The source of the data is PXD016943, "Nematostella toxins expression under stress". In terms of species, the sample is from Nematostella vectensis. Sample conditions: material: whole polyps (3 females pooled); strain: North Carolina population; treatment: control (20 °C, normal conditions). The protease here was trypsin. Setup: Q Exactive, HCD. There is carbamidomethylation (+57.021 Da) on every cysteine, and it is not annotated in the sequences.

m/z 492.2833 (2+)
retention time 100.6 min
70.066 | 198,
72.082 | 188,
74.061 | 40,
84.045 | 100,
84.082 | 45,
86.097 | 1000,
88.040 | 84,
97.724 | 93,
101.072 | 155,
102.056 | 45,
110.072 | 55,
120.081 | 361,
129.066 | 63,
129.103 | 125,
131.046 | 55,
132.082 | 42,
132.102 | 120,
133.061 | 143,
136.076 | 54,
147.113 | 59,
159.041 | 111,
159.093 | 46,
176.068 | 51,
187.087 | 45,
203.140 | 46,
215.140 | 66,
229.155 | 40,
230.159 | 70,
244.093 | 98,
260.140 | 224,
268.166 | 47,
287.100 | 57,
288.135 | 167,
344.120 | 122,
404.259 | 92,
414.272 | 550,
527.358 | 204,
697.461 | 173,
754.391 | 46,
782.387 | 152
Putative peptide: (carb)-DQGIIPGIK
Reliability: 90%
Alternative assignments: none
Chemical formula: C43H74N12O14
Source protein: Fructose-bisphosphate aldolase (NEMVEDRAFT_v1g244812, A7SF13)
Residues: 97-105
Organism: Nematostella vectensis
Measured neutral mass: 982.552 Da
Marked peaks: Imm-P at 70.066 | Imm-Q-17 at 84.045 | Imm-K-17 at 84.082 | Imm-L/I at 86.097 | Imm-D at 88.040 | Imm-Q at 101.072 | y1-18 at 129.103 | a1 at 131.046 | y1 at 147.113 | b1 at 159.041 | internal IPG at 268.166 | b2 at 287.100 | b3 at 344.120 | y4 at 414.272 | y5 at 527.358 | y7 at 697.461